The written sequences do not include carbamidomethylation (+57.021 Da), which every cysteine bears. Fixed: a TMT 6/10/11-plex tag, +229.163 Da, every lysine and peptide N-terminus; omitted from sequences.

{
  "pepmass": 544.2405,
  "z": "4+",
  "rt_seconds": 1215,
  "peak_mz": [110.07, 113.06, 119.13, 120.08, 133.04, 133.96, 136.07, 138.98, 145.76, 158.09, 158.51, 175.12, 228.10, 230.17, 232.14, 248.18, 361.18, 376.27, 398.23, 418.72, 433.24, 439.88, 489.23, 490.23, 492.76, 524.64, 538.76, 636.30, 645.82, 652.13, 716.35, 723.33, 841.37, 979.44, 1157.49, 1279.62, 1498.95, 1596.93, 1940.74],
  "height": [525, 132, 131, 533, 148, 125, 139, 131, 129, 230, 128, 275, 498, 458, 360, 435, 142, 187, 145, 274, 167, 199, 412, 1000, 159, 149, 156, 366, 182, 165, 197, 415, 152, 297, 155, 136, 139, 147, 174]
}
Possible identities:
* HVCTHDPNTCSFQEGR (confidence 99%)
Modified residues: only the fixed ones
Calculated monoisotopic mass: 2172.9632 Da
Precursor error: -13.9 ppm
Bond coverage: 8 of 15
Protein match: Plexin-A4 (Plxna4, Q80UG2)
Residues: 678-693
Order taken from the database: H1-D6, N8-C10
Explained peaks: 175.12 = y1, 232.14 = y2, 361.18 = y3, 489.23 = y4, 636.30 = y5, 723.33 = y6, 979.44 = b6, 490.23 = b6²⁺, 538.76 = b7²⁺, 158.09 = y1-NH3, 110.07 = immonium H, 120.08 = immonium F, 133.04 = immonium C(cam), 230.17 = intact tag

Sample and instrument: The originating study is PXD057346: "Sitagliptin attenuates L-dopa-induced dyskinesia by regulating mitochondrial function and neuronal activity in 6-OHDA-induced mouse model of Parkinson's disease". Sample source (organism): Mus musculus. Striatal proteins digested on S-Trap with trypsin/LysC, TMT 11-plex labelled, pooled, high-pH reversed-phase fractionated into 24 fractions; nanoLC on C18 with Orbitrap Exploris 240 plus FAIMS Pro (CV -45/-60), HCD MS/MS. Sample conditions: run type: fraction series; material: striatum; mixed conditions: vehicle + L-dopa and sitagliptin + L-dopa; fraction: fraction 01. The protein sample was treated with trypsin for digestion. MS2 spectra: HCD, acquired on Orbitrap Exploris 240.